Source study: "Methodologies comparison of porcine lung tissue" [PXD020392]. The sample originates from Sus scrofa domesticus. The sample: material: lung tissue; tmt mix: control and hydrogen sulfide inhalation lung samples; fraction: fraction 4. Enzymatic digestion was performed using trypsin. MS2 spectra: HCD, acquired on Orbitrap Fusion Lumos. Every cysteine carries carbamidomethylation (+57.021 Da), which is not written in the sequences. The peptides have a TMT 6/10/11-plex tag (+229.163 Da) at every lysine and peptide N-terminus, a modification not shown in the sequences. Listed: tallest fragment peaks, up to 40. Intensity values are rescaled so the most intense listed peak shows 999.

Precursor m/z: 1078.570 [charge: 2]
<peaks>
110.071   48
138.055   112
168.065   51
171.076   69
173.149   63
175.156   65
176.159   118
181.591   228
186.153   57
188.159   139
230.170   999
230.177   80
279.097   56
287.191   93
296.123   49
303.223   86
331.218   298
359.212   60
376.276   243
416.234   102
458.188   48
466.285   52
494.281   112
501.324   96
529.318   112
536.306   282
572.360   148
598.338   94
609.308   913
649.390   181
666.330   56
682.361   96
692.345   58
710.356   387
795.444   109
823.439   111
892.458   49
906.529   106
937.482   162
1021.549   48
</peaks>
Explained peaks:
  230.170 intact tag
  279.097 int(YD)
  303.223 a1
  331.218 b1
  376.276 y1
  458.188 int(PTDGS)
  466.285 a2
  494.281 b2
  536.306 y2
  609.308 b3
  649.390 y3
  682.361 a4
  692.345 b4-H2O
  710.356 b4
  795.444 a5
  823.439 b5
  906.529 y6
  937.482 b6
  1021.549 y7
Ranking: {"TYDTINPTDGSIICK": 0.99}
Monoisotopic mass: 2155.1237 Da
Explained intensity: 70%
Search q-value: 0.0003
Observed mass: 2155.125 Da
Order taken from the database: P7-T8, G10-I12